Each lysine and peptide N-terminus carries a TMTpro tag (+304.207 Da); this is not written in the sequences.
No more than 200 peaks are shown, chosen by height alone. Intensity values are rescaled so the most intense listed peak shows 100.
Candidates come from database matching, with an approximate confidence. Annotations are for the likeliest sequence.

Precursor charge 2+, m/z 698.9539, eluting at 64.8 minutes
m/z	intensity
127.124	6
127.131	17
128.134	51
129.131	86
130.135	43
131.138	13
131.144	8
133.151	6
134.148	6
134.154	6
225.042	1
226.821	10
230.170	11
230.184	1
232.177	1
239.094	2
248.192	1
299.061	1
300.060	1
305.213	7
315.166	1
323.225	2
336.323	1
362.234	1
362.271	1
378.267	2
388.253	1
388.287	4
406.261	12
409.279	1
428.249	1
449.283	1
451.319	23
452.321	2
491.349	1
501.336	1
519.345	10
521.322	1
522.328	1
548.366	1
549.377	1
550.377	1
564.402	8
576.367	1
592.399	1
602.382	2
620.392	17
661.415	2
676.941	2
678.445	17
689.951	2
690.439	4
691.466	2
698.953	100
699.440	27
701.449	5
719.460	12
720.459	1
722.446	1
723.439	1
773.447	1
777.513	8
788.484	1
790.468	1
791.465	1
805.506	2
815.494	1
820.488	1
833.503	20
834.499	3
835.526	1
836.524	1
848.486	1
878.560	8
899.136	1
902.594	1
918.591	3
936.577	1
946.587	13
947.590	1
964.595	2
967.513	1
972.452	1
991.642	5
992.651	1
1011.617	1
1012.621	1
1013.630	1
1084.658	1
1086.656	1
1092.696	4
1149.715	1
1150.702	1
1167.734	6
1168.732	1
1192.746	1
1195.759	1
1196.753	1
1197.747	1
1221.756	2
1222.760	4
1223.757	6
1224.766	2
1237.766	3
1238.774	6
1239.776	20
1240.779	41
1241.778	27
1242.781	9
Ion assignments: 127.124 [reporter ion]; 127.131 [reporter ion]; 128.134 [reporter ion]; 129.131 [reporter ion]; 130.135 [reporter ion]; 131.138 [reporter ion]; 131.144 [reporter ion]; 133.151 [reporter ion]; 134.148 [reporter ion]; 134.154 [reporter ion]; 305.213 [cleaved tag]; 315.166 [internal-TVN]; 378.267 [a1]; 406.261 [b1]; 428.249 [internal-LTVN]; 451.319 [y1]; 452.321 [y1 isotope]; 491.349 [a2]; 501.336 [b2-H2O]; 519.345 [b2]; 564.402 [y2]; 592.399 [a3]; 602.382 [b3-H2O]; 620.392 [b3]; 661.415 [y3-NH3]; 678.445 [y3]; 689.951 [parent-H2O^2]; 690.439 [parent-NH3^2]; 691.466 [a4]; 698.953 [parent^2]; 701.449 [b4-H2O]; 719.460 [b4]; 720.459 [b4 isotope]; 777.513 [y4]; 805.506 [a5]; 815.494 [b5-H2O]; 833.503 [b5]; 834.499 [b5 isotope]; 878.560 [y5]; 918.591 [a6]; 946.587 [b6]; 947.590 [b6 isotope]; 991.642 [y6]; 992.651 [y6 isotope]
Candidates, best first: {"TLTVNIK": "very high"}
Mods: only the fixed ones; Error: -1.0 ppm; Explained intensity: 70%; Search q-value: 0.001; From protein: Lipoprotein (Bd2371, Q6MKL7); Organism: Bdellovibrio bacteriovorus

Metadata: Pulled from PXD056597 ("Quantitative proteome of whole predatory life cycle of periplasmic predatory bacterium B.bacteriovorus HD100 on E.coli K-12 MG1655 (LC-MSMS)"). Biological source: Bdellovibrio bacteriovorus HD100. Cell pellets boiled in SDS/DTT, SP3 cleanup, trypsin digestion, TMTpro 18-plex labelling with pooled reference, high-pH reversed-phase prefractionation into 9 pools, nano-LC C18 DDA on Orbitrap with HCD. Experimental condition: strain: HD100 and K-12 MG1655; material: cell pellet; genotype: wild type; medium: Ca/HEPES buffer. Peptides were produced with trypsin as the protease. The spectra were recorded on Orbitrap Fusion Lumos.